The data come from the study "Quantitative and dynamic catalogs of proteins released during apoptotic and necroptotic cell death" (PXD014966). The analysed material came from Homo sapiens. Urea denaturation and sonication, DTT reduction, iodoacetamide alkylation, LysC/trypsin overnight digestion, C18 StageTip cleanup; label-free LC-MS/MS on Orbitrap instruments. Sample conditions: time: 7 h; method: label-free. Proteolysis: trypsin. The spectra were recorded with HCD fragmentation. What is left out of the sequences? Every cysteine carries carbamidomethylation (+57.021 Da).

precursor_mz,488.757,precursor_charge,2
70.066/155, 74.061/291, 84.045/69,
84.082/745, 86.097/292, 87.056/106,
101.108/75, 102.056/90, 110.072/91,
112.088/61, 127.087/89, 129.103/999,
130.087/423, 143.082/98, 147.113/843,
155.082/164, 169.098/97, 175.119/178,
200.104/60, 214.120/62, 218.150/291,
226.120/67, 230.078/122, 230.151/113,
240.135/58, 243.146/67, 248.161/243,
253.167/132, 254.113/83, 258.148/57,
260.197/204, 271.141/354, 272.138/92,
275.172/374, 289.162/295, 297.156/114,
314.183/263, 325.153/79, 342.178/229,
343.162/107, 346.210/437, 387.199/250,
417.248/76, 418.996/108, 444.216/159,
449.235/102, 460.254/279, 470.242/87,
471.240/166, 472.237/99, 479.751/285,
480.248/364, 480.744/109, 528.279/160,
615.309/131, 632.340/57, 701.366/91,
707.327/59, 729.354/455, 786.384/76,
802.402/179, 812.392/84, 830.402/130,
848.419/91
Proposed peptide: IREESNTK
Confidence: 0.99
Also possible: -
Modified residues: none
Elemental formula: C39H69N13O16
From protein: Vigilin (HDLBP, Q00341)
Residues: 607-614
Species: Homo sapiens
Measured neutral mass: 975.499 Da
Residues the ladder does not order: I1-R2
Peak labels:
74.061: T immonium
84.045: E-H2O immonium
84.082: K-NH3 immonium
86.097: L/I immonium
87.056: N immonium
101.108: K immonium
102.056: E immonium
112.088: R-NH3 immonium
129.103: y1-H2O
130.087: y1-NH3
147.113: y1
230.151: y2-H2O
248.161: y2
253.167: b2-NH3
449.235: y4
479.751: precursor-H2O^2
480.248: precursor-NH3^2
528.279: b4
615.309: b5
707.327: y6
729.354: b6
802.402: a7
812.392: b7-H2O
830.402: b7